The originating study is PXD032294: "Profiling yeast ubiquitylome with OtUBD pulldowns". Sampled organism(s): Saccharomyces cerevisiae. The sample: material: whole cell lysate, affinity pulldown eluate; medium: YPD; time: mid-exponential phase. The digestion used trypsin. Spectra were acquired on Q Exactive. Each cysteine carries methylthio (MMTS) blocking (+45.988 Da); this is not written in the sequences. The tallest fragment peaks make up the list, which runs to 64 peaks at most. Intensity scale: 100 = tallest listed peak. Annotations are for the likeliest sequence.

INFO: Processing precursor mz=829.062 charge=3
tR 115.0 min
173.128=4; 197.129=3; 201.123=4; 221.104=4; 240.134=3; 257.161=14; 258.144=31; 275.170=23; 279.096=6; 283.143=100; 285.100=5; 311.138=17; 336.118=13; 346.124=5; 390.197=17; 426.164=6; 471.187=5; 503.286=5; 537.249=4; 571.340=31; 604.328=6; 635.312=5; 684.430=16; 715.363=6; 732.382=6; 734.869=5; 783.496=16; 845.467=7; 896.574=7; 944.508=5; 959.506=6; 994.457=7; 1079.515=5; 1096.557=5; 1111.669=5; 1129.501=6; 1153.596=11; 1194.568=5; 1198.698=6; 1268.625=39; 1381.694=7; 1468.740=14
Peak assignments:
y2 +QK: 275.170
y3 +D: 390.197
y4 +I: 503.286
y5 +T: 604.328
y6 +Q: 732.382
y7 +I: 845.467
y8 +N: 959.506
y9 +H: 1096.557
y10 +G: 1153.596
y11 +N[+0.9840]: 1268.625
y12 +I: 1381.694
y13 +S: 1468.740
y13 2+: 734.869
b2 +FY: 311.138
b3 +D: 426.164
y2-H2O: 257.161
y2-NH3: 258.144
y6-NH3: 715.363
y20-NH3 2+: 1079.515
a2: 283.143
internal SI-CO: 173.128
internal SI: 201.123
internal YD: 279.096
internal YDG: 336.118
Peptide call: FYDGYNGSISIN[+0.9840]GHNIQTIDQK
Conf.: 0.99
Modified residues: deamidation on N12 | Elemental formula: C109H161N29O38 | Explained intensity: 72% | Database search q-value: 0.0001 | Source protein: Alpha-factor-transporting ATPase (STE6, P12866) | Residues: 408-429 | Measured neutral mass: 2484.164 Da